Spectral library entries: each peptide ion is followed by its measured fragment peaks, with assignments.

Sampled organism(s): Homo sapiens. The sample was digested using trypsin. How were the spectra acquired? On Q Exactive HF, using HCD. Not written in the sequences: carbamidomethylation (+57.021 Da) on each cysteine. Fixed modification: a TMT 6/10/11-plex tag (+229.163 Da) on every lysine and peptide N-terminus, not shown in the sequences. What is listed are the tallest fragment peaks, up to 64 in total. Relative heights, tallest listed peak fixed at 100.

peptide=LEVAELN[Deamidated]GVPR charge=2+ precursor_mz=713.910
110.072	14	?
112.087	4	immonium R-NH3
115.087	6	?
120.081	8	?
136.076	11	?
140.082	10	?
158.092	7	y1-NH3
159.092	5	?
173.150	4	?
175.119	22	y1
176.160	3	?
176.166	3	?
183.149	5	?
185.127	5	?
188.160	5	?
199.108	3	?
201.087	3	AE internal
212.139	6	?
226.119	3	?
227.102	3	?
230.150	3	?
230.170	61	whole tag
230.177	17	?
255.145	46	y2-NH3
272.172	20	y2
310.140	3	?
315.259	13	a1
343.254	15	b1
344.211	5	?
376.276	14	?
384.297	8	?
420.261	3	?
428.262	100	y4
429.303	3	?
444.302	7	a2
447.312	6	?
457.300	6	?
472.297	36	b2
473.329	4	?
497.282	5	?
525.278	4	?
526.263	5	y5-NH3
543.288	14	y5
543.370	6	a3
557.365	5	?
561.272	4	?
571.366	19	b3
585.358	14	?
642.402	15	b4
656.372	8	y6
686.405	5	?
743.447	6	a5
771.445	28	b5
856.447	3	y8
879.410	7	?
884.528	9	b6
902.539	3	?
955.519	5	y9
999.556	13	b7
1056.578	8	b8
1084.566	4	y10
1268.680	4	?
1269.683	6	?
1271.693	4	?
Certainty: very strong

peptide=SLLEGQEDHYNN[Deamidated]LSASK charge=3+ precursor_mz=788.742
110.072	100	immonium H
122.394	2	?
136.076	10	immonium Y
169.061	2	?
173.150	3	?
176.160	4	?
186.087	7	GQ internal
188.160	4	?
201.123	3	LS internal
208.625	4	?
225.098	11	DH-CO internal
230.170	44	whole tag
236.066	4	?
253.093	9	DH internal
273.134	7	HY-CO internal
289.207	4	a1
301.129	6	HY internal
317.202	18	b1
336.130	2	?
364.125	4	EDH-H2O internal
365.221	2	?
376.276	19	y1
382.135	3	EDH internal
397.162	3	?
402.291	8	a2
412.276	2	b2-H2O
413.130	2	?
416.156	3	DHY internal
430.286	28	b2
463.307	22	y2
515.375	4	a3
530.199	3	DHYN internal
534.345	16	y3
543.370	31	b3
567.215	3	?
596.811	4	?
605.817	15	?
610.808	3	b9-H2O²⁺
619.814	16	b9²⁺
621.377	41	y4
644.418	5	a4
672.413	38	b4
687.349	4	?
716.450	4	y5-H2O
729.434	13	b5
734.461	52	y5
746.461	6	?
758.367	3	b11²⁺
803.482	4	?
815.881	3	b12²⁺
829.497	6	a6
849.487	18	y6
857.493	17	b6
946.503	4	y7-NH3
958.540	4	a7
963.530	15	y7
986.535	14	b7
1003.561	3	?
1029.578	3	?
1083.553	4	b8-H2O
1084.541	4	b8-NH3
1101.562	64	b8
1126.594	5	y8
1238.620	2	b9
Certainty: very strong